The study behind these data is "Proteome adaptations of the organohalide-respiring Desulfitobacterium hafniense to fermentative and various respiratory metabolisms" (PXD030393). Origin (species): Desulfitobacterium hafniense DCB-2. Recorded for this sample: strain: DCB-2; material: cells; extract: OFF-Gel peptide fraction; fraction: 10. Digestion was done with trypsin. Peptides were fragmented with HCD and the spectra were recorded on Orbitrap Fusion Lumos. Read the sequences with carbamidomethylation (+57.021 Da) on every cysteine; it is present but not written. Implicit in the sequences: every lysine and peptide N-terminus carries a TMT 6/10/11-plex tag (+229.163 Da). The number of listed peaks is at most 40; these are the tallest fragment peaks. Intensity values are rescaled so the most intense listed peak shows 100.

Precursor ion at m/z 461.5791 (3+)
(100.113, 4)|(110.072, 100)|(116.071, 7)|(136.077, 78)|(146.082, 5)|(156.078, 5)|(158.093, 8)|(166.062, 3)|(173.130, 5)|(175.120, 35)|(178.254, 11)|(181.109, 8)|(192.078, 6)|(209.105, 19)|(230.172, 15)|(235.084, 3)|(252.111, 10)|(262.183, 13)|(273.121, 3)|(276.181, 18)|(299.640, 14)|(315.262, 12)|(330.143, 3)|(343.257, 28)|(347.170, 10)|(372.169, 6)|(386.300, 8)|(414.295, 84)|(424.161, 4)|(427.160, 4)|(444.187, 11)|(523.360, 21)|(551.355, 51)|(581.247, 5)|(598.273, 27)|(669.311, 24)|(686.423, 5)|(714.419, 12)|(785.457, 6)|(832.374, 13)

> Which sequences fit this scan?
IAHYAHNGDR (confident, 99%)

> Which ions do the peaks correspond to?
- Imm-H, 110.07
- Imm-Y, 136.08
- y1-NH3, 158.09
- y1, 175.12
- int AH-CO, 181.11
- int AH, 209.11
- intact tag, 230.17
- int HN, 252.11
- y2-NH3, 273.12
- b3^2, 276.18
- y5^2, 299.64
- a1, 315.26
- y3-NH3, 330.14
- b1, 343.26
- y3, 347.17
- int AHY, 372.17
- a2, 386.30
- b2, 414.30
- int HNGD, 424.16
- y4-NH3, 444.19
- a3, 523.36
- b3, 551.36
- y5-NH3, 581.25
- y5, 598.27
- y6, 669.31
- a4, 686.42
- b4, 714.42
- b5, 785.46
- y7, 832.37

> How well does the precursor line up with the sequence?
The computed m/z is 461.5757; the error is therefore +7.3 ppm.